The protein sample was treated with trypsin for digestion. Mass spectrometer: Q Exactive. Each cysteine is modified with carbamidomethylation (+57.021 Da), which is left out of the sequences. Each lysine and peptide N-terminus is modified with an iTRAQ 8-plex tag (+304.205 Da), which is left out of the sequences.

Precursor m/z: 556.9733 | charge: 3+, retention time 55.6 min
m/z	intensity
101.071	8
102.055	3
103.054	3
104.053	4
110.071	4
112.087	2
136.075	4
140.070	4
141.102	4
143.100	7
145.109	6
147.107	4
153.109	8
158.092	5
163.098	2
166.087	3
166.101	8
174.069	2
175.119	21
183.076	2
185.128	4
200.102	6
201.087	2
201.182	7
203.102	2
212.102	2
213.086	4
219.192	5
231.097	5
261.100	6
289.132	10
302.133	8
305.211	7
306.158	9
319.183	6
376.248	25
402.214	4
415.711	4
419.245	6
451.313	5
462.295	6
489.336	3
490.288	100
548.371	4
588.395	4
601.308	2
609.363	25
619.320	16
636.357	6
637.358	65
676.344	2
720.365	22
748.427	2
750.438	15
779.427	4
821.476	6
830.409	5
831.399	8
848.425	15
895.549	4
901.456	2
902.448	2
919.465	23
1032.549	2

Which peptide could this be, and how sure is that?
ANFLAQTEALMR
Confidence in the match: firm
Also possible: none in contention

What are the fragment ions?
101.071  imm Q
102.055  imm E
104.053  imm M
112.087  imm R-NH3
158.092  y1-NH3
175.119  y1
183.076  internal EA-H2O
185.128  internal LA
200.102  internal AQ
201.087  internal EA
203.102  internal TE-CO
213.086  internal TE-H2O
231.097  internal TE
289.132  y2-NH3
302.133  internal TEA
305.211  cleaved tag
306.158  y2
376.248  b1
402.214  y3-NH3
415.711  y7-H2O 2+
419.245  y3
462.295  a2
490.288  b2
601.308  y5-H2O
609.363  a3
619.320  y5
637.358  b3
720.365  y6
750.438  b4
821.476  b5
830.409  y7-H2O
831.399  y7-NH3
848.425  y7
901.456  y8-H2O
902.448  y8-NH3
919.465  y8
1032.549  y9

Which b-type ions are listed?
b1, b2, b3, b4 and b5.